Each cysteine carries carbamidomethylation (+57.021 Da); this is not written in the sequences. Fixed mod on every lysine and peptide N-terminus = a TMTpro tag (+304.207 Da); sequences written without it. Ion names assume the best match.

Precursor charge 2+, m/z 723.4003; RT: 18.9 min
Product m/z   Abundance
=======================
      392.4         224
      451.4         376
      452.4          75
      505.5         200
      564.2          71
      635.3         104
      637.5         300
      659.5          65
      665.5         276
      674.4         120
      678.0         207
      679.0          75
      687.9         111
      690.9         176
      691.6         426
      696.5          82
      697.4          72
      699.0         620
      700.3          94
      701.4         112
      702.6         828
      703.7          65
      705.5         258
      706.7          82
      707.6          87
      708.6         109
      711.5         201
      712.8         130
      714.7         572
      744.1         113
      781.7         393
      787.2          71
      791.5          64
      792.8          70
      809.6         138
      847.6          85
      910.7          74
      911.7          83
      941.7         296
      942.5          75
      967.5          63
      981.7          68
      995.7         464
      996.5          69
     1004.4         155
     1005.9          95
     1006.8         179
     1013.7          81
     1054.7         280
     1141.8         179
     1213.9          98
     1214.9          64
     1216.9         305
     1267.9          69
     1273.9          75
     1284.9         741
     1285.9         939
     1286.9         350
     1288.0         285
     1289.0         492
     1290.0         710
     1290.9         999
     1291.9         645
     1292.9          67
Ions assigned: b1 392.4, y1 451.4, y1 iso1 452.4, b2 505.5, y3 or a3 637.5, b3 665.5, y4-17 707.6, prec-18^2+ 714.7, y5 781.7, b5-18 791.5, b5 809.6, y6 941.7, y6 iso1 942.5, b7 995.7, b7 iso1 996.5, y7 1054.7
Top hit: SLCGSGEK (99%)
Molecular formula: C48[13C]14H106N12[15N]4O20S
Error: +1.3 ppm
Explained intensity: 26%
Cleavages seen: 5 of 7
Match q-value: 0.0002
Taxon: Homo sapiens
Observed mass: 1444.786 Da
Order taken from the database: G4-S5, G6-E7

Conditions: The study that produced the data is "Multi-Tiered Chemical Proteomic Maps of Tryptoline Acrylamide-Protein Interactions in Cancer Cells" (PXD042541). Taxonomy: Homo sapiens. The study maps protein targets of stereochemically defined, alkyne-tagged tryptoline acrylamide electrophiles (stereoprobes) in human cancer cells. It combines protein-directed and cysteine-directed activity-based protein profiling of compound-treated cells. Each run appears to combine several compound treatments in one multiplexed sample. The sample: strain: Ramos; material: cells. The protease here was trypsin. Fragmentation technique: CID. Fragment m/z values are accurate only to about 0.5.